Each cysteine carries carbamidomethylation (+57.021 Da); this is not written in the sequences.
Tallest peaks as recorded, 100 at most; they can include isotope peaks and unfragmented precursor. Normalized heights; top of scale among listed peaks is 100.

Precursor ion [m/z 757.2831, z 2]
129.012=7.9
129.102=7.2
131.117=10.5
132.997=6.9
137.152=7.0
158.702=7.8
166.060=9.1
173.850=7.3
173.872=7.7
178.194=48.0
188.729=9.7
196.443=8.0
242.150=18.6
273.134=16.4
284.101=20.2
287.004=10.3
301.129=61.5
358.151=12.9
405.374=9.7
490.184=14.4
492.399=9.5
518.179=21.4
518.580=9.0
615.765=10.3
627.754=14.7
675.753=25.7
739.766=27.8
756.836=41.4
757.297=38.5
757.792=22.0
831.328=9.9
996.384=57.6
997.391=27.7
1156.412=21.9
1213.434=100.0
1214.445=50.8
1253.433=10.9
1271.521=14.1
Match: YHGCPSECTCSR
How sure: 0.90
Also possible: nothing close
Modified residues: only the fixed ones
Chemical formula: C58H88N20O22S3
Error: -1.8 ppm
Intensity explained: 50%
Bond coverage: 4 of 11
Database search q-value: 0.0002
Neutral mass: 1512.552 Da
Specificity: one end was not made by the enzyme
Fragment ions: 996.38 = y8; 1156.41 = y9; 1213.43 = y10; 675.75 = y11++; 301.13 = b2; 358.15 = b3; 518.18 = b4; 490.18 = y8-NH3++; 273.13 = a2; 997.39 = y8 isotope; 1214.45 = y10 isotope

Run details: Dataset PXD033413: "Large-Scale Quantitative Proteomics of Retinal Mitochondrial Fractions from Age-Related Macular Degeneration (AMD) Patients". The sample under study is from Homo sapiens. Experimental condition: material: retinal pigment epithelium, organelle-enriched fraction; clinical group: no AMD (Minnesota Grading System stage 1). Proteolysis was carried out with trypsin. The peptides were measured on Orbitrap Fusion Lumos.